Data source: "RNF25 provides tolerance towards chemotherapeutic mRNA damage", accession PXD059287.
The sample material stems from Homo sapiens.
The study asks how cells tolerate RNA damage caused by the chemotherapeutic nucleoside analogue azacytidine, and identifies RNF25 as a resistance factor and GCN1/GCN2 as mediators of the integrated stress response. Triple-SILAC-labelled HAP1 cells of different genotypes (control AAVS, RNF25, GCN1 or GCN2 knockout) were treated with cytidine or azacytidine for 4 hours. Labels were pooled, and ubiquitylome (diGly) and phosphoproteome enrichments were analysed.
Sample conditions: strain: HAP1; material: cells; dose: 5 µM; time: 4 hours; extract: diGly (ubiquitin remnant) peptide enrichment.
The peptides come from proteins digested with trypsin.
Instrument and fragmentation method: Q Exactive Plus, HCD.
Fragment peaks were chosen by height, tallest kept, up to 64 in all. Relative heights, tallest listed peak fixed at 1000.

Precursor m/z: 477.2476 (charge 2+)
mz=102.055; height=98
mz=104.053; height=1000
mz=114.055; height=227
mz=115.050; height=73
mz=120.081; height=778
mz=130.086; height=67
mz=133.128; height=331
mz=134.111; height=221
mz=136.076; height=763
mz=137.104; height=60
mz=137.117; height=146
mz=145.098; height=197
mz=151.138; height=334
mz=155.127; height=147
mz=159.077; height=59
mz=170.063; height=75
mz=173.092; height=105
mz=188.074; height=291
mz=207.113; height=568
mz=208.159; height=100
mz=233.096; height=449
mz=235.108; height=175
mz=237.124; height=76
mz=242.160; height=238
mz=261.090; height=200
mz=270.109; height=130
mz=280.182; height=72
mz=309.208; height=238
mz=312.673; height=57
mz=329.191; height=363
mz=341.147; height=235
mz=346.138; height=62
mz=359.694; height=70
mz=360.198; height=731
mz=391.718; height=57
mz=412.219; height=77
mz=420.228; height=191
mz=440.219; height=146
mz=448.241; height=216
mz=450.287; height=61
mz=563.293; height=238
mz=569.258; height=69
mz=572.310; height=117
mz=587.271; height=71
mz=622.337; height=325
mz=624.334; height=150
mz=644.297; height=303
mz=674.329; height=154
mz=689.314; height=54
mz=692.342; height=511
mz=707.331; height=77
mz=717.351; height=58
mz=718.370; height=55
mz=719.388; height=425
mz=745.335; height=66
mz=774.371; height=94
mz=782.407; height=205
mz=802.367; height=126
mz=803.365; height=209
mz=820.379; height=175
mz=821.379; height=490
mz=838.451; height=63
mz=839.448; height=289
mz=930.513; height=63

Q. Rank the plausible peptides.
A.
1. YAPGDAVEK[+4.0251]	very high, 99%

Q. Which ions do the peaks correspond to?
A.
151.138: y1
280.182: y2
450.287: y4
622.337: y6
719.388: y7
360.198: y7(2+)
235.108: b2
803.365: b8
133.128: y1-H2O
134.111: y1-NH3
207.113: a2
270.109: internal-PGD
341.147: internal-APGD
440.219: internal-PGDAV
569.258: internal-PGDAVE
102.055: immonium E
136.076: immonium Y

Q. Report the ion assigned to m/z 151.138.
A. m/z 151.138, ion y1, the last residue (K), charge 1+.

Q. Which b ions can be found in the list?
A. b2 and b8.

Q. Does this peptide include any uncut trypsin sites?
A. No, none.

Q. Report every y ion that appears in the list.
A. y1, y2, y4, y6 and y7.